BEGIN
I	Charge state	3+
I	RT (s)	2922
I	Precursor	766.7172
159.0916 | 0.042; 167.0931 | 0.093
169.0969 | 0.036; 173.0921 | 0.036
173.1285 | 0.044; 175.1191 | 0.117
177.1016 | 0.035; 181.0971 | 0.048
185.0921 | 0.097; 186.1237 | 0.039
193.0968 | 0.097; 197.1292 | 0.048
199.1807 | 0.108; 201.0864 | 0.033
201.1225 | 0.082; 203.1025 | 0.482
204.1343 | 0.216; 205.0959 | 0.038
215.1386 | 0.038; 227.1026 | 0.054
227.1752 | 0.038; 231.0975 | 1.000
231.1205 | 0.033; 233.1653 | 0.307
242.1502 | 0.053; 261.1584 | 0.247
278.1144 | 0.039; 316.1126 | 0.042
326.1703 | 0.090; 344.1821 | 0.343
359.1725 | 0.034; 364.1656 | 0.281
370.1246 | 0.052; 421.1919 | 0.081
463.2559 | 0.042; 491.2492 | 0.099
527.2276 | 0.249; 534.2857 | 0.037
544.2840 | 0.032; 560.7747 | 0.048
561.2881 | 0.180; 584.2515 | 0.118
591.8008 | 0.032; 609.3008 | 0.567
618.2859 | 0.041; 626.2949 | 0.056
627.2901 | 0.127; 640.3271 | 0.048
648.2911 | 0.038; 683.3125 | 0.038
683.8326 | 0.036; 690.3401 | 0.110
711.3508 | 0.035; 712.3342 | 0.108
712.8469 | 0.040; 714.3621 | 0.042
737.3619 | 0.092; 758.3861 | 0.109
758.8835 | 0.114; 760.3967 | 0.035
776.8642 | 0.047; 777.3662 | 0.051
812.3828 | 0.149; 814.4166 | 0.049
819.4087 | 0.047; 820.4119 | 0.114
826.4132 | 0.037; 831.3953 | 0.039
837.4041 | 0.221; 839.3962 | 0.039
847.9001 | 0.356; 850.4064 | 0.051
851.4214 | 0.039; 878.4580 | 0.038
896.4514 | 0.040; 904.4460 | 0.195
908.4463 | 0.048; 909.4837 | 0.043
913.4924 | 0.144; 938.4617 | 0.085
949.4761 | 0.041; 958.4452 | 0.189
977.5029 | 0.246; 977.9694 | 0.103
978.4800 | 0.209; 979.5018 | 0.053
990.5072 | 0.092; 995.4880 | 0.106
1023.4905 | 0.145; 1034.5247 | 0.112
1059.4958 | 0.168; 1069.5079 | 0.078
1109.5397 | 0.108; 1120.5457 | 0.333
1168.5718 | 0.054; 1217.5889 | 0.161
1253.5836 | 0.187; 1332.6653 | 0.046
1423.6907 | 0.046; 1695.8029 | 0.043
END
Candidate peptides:
1) TELFIAAEGIH(cam)TGQFVYC(cam)GK	0.75
Precursor neutral mass: 2297.130 Da
Labelled peaks:
204.1343: y2
364.1656: y3
527.2276: y4
626.2949: y5
958.4452: y8
1059.4958: y9
1253.5836: y10
627.2901: y10^2
683.8326: y11^2
1423.6907: y12
776.8642: y13^2
812.3828: y14^2
847.9001: y15^2
904.4460: y16^2
977.9694: y17^2
1034.5247: y18^2
231.0975: b2
344.1821: b3
491.2492: b4
186.1237: y2-H2O
618.2859: y10-H2O^2
839.3962: y15-NH3^2
326.1703: b3-H2O
203.1025: a2
463.2559: a4
173.0921: internal-AE-CO
201.0864: internal-AE
233.1653: internal-LF-CO
261.1584: internal-LF
777.3662: y13^2+i

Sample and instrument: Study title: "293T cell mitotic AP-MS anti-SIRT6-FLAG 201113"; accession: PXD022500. Sample from Homo sapiens. The study asks how SIRT6 and the anaphase-promoting complex (APC/C) regulate each other during mitosis. HEK293T cells stably expressing FLAG-tagged SIRT6 or an empty vector were arrested in mitosis with paclitaxel, and anti-FLAG immunoprecipitates were analysed by affinity purification mass spectrometry to find SIRT6 interaction partners. The sample: strain: HEK293T; material: cells; treatment: paclitaxel (mitotic arrest); time: mitosis; medium: DMEM with 10% fetal bovine serum; extract: anti-FLAG immunoprecipitation, in-gel digest. Protease used: trypsin. Spectra from Q Exactive HF, fragmentation method HCD.